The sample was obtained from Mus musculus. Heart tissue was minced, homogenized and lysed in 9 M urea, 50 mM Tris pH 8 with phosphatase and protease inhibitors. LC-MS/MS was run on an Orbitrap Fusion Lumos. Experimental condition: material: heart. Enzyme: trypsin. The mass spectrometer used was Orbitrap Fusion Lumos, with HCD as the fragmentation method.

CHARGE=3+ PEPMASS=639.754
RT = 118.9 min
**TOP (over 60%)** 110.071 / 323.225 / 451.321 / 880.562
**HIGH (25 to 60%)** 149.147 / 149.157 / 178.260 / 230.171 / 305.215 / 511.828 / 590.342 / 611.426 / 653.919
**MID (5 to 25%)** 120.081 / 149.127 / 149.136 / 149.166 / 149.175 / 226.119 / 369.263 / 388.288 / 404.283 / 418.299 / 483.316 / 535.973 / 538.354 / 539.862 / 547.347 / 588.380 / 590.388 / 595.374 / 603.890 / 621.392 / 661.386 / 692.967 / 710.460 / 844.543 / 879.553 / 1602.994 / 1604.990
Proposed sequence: (+304.21)-LDK(+304.21)IIDLIIPR
Confidence: good
Modifications: a TMTpro tag on the N-terminus and a TMTpro tag on K3
Calculated mass: 1916.2320 Da
Share of listed intensity explained: 17%
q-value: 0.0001
Protein: Delta-1-pyrroline-5-carboxylate synthase (Aldh18a1, Q9Z110)
Species: Mus musculus
Neutral mass: 1916.240 Da
Ions assigned: intact tag = 305.215; b1+ = 418.299; b3++ = 483.316; b4++ = 539.862; y5+ = 611.426; b6++ = 653.919; y9++ = 692.967; b7++ = 710.460